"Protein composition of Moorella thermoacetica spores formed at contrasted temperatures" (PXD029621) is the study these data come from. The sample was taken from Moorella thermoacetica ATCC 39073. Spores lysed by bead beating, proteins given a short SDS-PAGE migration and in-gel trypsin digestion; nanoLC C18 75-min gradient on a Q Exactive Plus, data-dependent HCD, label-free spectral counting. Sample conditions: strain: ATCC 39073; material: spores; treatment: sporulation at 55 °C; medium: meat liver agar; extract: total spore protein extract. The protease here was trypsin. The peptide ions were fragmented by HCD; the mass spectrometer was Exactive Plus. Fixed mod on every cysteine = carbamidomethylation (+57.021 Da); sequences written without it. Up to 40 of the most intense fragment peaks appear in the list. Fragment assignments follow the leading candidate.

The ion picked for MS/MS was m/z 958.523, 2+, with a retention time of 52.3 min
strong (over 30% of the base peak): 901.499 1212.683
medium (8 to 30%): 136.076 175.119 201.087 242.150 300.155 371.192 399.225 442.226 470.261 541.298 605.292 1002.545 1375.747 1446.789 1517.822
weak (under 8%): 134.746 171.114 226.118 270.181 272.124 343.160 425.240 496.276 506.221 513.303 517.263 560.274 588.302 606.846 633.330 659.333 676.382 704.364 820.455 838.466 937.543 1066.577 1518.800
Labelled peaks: 676.382: y6, 901.499: y8 +PQ, 1002.545: y9 +T, 1212.683: y11 +PI, 606.846: y11++, 1375.747: y12 +Y, 1446.789: y13 +A, 1517.822: y14 +A, 201.087: b2 +AE, 300.155: b3 +V, 399.225: b4 +V, 470.261: b5 +A, 541.298: b6 +A, 704.364: b7 +Y, 513.303: a6, 171.114: VA internal, 226.118: PQ internal, 242.150: VAA internal, 270.181: VVA internal, 136.076: immonium Y
Best match: AEVVAAYPITPQSTIVEK 99%
Formula: C87H142N20O28 | Intensity explained: 70% | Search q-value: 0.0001 | Stretches of unproven order: A1-E2, P8-I9, P11-Q12, S13-K18